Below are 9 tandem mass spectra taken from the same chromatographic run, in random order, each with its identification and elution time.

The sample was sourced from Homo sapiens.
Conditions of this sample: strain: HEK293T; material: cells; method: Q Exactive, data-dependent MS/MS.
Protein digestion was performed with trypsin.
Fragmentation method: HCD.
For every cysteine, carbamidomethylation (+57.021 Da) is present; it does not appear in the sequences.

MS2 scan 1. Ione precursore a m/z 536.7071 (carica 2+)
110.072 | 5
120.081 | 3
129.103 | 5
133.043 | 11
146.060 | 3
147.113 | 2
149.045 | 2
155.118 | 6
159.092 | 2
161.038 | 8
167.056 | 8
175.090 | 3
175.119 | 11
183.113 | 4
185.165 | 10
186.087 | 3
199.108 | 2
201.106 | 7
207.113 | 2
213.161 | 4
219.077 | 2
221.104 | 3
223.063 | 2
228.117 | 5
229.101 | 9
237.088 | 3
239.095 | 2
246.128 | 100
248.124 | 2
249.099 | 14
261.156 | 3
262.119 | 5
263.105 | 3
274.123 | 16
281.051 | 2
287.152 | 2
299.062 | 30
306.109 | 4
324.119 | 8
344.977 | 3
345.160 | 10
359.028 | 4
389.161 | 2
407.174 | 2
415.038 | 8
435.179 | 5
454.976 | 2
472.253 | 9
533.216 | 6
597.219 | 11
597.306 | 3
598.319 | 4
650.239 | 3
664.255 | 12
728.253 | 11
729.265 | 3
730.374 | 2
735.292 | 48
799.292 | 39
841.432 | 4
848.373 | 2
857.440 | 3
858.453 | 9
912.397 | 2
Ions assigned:
- 175.119: y1
- 597.219: y4
- 728.253: y5
- 799.292: y6
- 274.123: b2
- 345.160: b3
- 533.216: y4-CH4SO
- 664.255: y5-CH4SO
- 735.292: y6-CH4SO
- 848.373: y7-CH4SO
- 133.043: a1
- 246.128: a2
Match: CIAMCM[Oxidation]DR (prob. 90%)
RT (min): 45.7

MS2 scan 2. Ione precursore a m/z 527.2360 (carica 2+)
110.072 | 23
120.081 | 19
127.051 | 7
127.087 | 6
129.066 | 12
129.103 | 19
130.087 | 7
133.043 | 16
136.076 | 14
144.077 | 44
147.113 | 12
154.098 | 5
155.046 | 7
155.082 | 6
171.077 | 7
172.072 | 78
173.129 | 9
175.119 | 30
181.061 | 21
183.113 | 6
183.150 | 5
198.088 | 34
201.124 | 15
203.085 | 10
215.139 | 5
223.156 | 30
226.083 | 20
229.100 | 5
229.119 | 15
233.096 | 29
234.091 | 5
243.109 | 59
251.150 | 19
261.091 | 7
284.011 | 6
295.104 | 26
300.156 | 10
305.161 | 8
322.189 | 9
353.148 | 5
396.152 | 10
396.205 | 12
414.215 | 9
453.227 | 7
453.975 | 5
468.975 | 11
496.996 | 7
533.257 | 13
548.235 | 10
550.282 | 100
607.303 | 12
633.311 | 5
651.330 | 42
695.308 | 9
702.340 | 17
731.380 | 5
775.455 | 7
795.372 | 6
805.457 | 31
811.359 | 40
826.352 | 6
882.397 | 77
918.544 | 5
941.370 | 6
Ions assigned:
- 175.119: y1
- 322.189: y2
- 453.227: y3
- 550.282: y4
- 651.330: y5
- 811.359: y6
- 882.397: y7
- 172.072: b1
- 243.109: b2
- 305.161: y2-NH3
- 533.257: y4-NH3
- 226.083: b2-NH3
- 144.077: a1
- 229.100: internal-PM
- 120.081: imm. F
- 133.043: imm. C(cam)
Match: [Carbamyl]-QACTPMFR (prob. 99%)
RT (min): 99.4

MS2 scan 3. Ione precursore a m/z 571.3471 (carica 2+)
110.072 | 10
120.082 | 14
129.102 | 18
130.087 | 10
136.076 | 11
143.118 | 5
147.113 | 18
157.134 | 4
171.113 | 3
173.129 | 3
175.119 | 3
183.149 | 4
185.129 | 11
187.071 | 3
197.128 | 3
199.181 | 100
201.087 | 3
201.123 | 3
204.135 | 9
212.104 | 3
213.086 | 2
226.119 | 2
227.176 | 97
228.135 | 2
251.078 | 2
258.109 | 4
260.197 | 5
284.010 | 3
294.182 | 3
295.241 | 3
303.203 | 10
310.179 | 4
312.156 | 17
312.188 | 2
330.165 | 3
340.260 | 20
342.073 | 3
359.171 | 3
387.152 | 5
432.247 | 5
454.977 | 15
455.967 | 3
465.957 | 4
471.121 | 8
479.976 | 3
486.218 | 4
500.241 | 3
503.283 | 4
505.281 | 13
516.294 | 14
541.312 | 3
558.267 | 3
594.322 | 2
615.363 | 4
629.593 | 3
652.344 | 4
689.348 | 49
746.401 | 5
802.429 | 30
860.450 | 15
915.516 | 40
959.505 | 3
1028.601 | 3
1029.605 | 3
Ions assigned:
- 147.113: y1
- 204.135: y2
- 303.203: y3
- 432.247: y4
- 503.283: y5
- 689.348: y7
- 802.429: y8
- 915.516: y9
- 1028.601: y10
- 227.176: b2
- 340.260: b3
- 129.102: y1-H2O
- 130.087: y1-NH3
- 199.181: a2
- 143.118: internal-LG-CO
- 171.113: internal-LG
- 187.071: internal-GE
- 201.087: internal-EA
- 258.109: internal-GEA
- 387.152: internal-GEAQ[Deamidated]
- 1029.605: y10 isotope
Match: ILLLGEAQ[Deamidated]VGK (prob. 99%)
RT (min): 157.2

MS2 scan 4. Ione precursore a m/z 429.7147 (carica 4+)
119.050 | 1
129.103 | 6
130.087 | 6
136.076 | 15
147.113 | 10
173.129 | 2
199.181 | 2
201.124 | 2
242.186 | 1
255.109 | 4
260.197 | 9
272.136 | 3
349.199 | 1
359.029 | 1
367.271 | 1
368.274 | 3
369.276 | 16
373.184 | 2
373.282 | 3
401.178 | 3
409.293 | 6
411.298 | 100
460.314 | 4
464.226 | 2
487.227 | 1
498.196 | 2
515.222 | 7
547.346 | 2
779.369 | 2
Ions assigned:
- 147.113: y1
- 260.197: y2
- 373.282: y3
- 460.314: y4
- 547.346: y5
- 272.136: b2
- 401.178: b3
- 515.222: b4
- 129.103: y1-H2O
- 130.087: y1-NH3
- 242.186: y2-H2O
- 255.109: b2-NH3
- 498.196: b4-NH3
- 373.184: a3
- 487.227: a4
- 464.226: internal-RGYS
- 136.076: imm. Y
Match: DRENYDRGYSSLLK (prob. 99%)
RT (min): 96.7

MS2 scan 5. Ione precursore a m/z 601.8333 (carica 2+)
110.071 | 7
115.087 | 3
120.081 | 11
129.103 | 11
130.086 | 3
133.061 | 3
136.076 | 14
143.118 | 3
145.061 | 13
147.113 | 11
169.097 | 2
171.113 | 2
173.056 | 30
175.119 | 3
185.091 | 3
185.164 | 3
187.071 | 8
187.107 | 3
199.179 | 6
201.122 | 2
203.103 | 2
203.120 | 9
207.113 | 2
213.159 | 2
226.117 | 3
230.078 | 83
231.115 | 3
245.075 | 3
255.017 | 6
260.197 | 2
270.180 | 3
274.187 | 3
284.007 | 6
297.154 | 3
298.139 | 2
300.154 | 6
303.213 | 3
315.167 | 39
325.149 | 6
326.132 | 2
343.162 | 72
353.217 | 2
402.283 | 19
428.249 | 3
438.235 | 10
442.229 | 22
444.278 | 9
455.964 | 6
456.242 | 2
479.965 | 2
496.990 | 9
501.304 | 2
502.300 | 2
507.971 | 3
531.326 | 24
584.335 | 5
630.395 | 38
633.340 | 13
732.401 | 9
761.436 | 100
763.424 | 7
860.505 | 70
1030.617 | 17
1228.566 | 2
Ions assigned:
- 147.113: y1
- 303.213: y2
- 402.283: y3
- 531.326: y4
- 630.395: y5
- 761.436: y6
- 860.505: y7
- 1030.617: y9
- 173.056: b1
- 230.078: b2
- 343.162: b3
- 442.229: b4
- 129.103: y1-H2O
- 130.086: y1-NH3
- 325.149: b3-H2O
- 145.061: a1
- 315.167: a3
- 143.118: internal-GL-CO
- 171.113: internal-GL
- 185.164: internal-LV-CO
- 203.120: internal-VM-CO
- 213.159: internal-LV
- 231.115: internal-VM
- 270.180: internal-GLV
Match: [Carbamyl]-EGLVMVEVRK (prob. 99%)
RT (min): 134.9

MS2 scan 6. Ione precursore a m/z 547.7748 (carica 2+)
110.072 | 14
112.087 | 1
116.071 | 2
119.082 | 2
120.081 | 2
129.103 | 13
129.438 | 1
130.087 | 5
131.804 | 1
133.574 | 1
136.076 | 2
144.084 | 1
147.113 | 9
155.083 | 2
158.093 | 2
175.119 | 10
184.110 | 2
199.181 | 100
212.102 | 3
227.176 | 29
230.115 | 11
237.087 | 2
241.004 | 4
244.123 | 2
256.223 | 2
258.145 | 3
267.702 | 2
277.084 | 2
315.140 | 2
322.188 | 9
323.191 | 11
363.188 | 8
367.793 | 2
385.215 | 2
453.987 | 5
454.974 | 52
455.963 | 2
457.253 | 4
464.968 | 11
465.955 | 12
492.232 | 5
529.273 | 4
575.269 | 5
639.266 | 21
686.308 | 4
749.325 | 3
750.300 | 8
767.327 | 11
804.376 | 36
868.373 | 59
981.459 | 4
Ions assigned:
- 147.113: y1
- 363.188: y3
- 492.232: y4
- 639.266: y5
- 767.327: y6
- 868.373: y7
- 981.459: y8
- 227.176: b2
- 129.103: y1-H2O
- 130.087: y1-NH3
- 258.145: y2-H2O
- 575.269: y5-CH4SO
- 750.300: y6-NH3
- 804.376: y7-CH4SO
- 199.181: a2
- 212.102: internal-TQ-H2O
- 230.115: internal-TQ
- 277.084: internal-M[Oxidation]E
Match: LLTQM[Oxidation]ESEK (prob. 99%)
RT (min): 39.2

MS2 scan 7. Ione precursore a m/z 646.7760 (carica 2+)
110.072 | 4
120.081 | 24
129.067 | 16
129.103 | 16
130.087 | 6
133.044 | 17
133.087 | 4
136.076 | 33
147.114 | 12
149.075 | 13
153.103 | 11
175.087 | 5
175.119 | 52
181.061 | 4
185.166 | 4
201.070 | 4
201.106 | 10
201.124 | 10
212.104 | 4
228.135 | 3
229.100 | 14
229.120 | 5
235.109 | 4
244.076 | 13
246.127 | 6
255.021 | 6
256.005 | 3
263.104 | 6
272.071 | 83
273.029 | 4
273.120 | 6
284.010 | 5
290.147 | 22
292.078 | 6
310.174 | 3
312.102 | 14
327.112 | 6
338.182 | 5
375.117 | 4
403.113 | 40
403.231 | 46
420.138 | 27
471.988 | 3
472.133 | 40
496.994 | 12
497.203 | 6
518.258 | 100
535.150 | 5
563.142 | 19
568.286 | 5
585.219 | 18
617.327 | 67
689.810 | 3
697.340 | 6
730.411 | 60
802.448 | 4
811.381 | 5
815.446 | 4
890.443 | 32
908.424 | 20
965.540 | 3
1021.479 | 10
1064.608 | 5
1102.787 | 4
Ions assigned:
- 175.119: y1
- 290.147: y2
- 403.231: y3
- 518.258: y4
- 617.327: y5
- 730.411: y6
- 890.443: y7
- 1021.479: y8
- 272.071: b2
- 403.113: b3
- 563.142: b4
- 273.120: y2-NH3
- 244.076: a2
- 375.117: a3
- 535.150: a4
- 201.124: internal-DL-CO
- 229.120: internal-DL
- 292.078: internal-CM
- 133.044: imm. C(cam)
Match: [Gln->pyro-Glu]-QCMCLVDLDR (prob. 99%)
RT (min): 172.1

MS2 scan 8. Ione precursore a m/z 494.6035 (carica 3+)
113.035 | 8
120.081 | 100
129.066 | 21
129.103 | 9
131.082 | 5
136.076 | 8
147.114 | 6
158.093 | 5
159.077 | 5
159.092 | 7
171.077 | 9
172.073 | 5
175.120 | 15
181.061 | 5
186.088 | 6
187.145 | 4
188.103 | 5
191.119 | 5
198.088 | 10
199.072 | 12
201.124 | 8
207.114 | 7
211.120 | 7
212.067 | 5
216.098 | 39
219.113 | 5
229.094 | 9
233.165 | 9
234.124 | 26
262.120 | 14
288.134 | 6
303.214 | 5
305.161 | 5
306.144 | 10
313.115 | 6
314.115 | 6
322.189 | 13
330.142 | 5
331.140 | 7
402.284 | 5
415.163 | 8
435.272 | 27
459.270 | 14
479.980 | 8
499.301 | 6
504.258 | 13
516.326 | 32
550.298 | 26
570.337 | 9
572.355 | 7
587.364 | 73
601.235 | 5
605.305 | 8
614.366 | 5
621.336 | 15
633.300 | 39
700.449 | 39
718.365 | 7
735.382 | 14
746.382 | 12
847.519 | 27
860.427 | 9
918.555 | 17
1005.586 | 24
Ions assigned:
- 147.114: y1
- 303.214: y2
- 402.284: y3
- 516.326: y4
- 587.364: y5
- 700.449: y6
- 847.519: y7
- 918.555: y8
- 1005.586: y9
- 216.098: b2
- 330.142: b3
- 129.103: y1-H2O
- 499.301: y4-NH3
- 570.337: y5-NH3
- 198.088: b2-H2O
- 199.072: b2-NH3
- 313.115: b3-NH3
- 188.103: a2
- 131.082: internal-SA-CO
- 158.093: internal-AN-CO
- 159.077: internal-SA
- 186.088: internal-AN
- 191.119: internal-AF-CO
- 219.113: internal-AF
- 229.094: internal-NN
- 234.124: internal-NF-CO
- 262.120: internal-NF
- 288.134: internal-FSA-H2O
- 306.144: internal-FSA
- 120.081: imm. F
Match: TNNFSAFLANVRK (prob. 99%)
RT (min): 169.3

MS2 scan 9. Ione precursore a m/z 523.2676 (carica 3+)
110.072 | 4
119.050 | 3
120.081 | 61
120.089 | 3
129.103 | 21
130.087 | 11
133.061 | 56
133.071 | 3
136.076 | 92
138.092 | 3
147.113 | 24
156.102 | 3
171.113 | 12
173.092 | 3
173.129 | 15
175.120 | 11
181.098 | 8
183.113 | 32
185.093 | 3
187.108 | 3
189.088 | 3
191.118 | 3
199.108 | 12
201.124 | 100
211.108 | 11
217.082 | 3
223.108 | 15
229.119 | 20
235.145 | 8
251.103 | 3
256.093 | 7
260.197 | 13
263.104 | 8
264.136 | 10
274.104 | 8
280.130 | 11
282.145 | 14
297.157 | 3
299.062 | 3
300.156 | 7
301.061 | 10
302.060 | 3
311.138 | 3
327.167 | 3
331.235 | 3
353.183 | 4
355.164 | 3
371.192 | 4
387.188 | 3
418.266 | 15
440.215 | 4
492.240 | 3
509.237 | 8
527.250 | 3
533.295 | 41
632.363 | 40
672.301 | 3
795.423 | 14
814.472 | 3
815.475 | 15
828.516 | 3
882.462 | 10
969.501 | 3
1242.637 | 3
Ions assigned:
- 147.113: y1
- 260.197: y2
- 331.235: y3
- 418.266: y4
- 533.295: y5
- 632.363: y6
- 795.423: y7
- 882.462: y8
- 229.119: b2
- 129.103: y1-H2O
- 130.087: y1-NH3
- 211.108: b2-H2O
- 201.124: a2
- 171.113: internal-PT-CO
- 173.092: internal-TA
- 181.098: internal-PT-H2O
- 199.108: internal-PT
- 223.108: internal-SY-CO
- 251.103: internal-SY
- 256.093: internal-DSA-H2O
- 274.104: internal-DSA
- 282.145: internal-PTT-H2O
- 300.156: internal-PTT
- 371.192: internal-PTTA
- 387.188: internal-DSAL
- 136.076: imm. Y
Match: EVPTTASSYVDSALK (prob. 99%)
RT (min): 135.3